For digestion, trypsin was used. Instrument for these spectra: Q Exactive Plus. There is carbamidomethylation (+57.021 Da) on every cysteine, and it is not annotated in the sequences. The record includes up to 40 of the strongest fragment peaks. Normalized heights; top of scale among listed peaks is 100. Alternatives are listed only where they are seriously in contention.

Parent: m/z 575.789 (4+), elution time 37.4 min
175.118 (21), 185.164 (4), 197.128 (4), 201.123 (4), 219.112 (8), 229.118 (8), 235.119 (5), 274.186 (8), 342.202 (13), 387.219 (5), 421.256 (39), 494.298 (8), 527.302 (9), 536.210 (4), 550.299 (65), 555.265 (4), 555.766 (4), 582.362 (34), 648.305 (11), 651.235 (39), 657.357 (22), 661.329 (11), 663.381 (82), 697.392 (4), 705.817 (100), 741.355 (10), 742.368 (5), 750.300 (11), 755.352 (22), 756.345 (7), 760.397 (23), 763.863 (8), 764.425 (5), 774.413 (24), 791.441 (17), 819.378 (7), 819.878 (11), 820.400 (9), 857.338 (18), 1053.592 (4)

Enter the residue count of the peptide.
Residue count: 20.

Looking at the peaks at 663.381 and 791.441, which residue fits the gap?
The gap is 128.060, which matches glutamine (Q), residue mass 128.059.

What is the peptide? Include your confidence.
KTSTGWVPHDADDVQLEFVR 99%

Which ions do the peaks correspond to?
175.118 -> y1 | 197.128 -> internal VP | 235.119 -> internal PH | 274.186 -> y2 | 387.219 -> y6-H2O++ | 421.256 -> y3 | 536.210 -> internal PHDAD | 550.299 -> y4 | 555.265 -> b10++ | 555.766 -> b10++ 13C | 648.305 -> b12++ | 651.235 -> internal PHDADD | 661.329 -> b6 | 663.381 -> y5 | 705.817 -> b13++ | 755.352 -> b14++ | 760.397 -> b7 | 774.413 -> y6-NH3 | 791.441 -> y6 | 819.378 -> b15++ | 819.878 -> b15++ 13C | 820.400 -> y14++

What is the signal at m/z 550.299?
For m/z 550.299, the assignment is y4: the last 4 residues (EFVR), charge 1+.

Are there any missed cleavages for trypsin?
1, after K1.

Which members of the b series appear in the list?
b6, b7, b10, b12, b13, b14 and b15.